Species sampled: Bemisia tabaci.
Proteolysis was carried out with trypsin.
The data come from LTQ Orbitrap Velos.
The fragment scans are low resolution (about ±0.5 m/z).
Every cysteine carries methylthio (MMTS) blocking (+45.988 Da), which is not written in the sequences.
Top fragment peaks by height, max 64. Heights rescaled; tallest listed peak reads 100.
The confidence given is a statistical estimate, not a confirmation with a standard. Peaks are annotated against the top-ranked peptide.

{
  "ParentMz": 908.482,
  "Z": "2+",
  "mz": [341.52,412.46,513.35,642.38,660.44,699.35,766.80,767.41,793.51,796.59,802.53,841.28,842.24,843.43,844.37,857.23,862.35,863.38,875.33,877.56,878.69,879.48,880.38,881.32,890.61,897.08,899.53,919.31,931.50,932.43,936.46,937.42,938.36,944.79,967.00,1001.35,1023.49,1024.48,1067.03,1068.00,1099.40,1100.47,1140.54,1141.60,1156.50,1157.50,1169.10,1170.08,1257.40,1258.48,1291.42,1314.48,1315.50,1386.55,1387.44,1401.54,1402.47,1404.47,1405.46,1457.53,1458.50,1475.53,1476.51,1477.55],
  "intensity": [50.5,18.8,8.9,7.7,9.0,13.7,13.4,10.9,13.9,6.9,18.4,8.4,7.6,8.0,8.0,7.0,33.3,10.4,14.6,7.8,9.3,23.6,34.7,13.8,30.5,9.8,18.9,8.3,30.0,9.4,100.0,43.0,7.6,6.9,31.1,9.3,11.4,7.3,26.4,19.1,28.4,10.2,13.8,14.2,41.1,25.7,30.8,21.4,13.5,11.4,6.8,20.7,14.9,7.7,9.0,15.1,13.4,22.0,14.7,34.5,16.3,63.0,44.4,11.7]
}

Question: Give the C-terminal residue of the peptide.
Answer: Lysine (K).

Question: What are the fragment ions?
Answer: 879.48 [y8] | 936.46 [y9 +G] | 1099.40 [y10 +Y] | 1156.50 [y11 +G] | 1257.40 [y12 +T] | 1314.48 [y13 +G] | 1401.54 [y14 +S] | 766.80 [y15++ +M] | 802.53 [y16++ +A] | 660.44 [b7] | 880.38 [b9 +GY] | 1291.42 [b13] | 1404.47 [b14 +I] | 1475.53 [b15 +A] | 793.51 [y16-H2O++] | 642.38 [b7-H2O] | 699.35 [b8-H2O] | 1386.55 [b14-H2O] | 1457.53 [b15-H2O] | 862.35 [b9-H2O or y8-NH3] | 919.31 [b10-H2O or y9-NH3] | 899.53 [precursor-H2O++] | 881.32 [b9 iso1] | 1100.47 [y10 iso1] | 1157.50 [y11 iso1] | 1258.48 [y12 iso1] | 1315.50 [y13 iso1] | 1402.47 [y14 iso1] | 1405.46 [b14 iso1] | 1458.50 [b15-H2O iso1] | 1476.51 [b15 iso1]

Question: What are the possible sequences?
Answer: VIAMSGTGYGPWAIAPPK
Estimated probability: 0.90

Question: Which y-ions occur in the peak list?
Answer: y8, y9, y10, y11, y12, y13, y14, y15 and y16.

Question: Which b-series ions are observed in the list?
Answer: b7, b9, b13, b14 and b15.

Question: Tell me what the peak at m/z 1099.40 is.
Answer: The ion y10 gives the peak at m/z 1099.40; it corresponds to the last 10 residues (YGPWAIAPPK), charge 1+.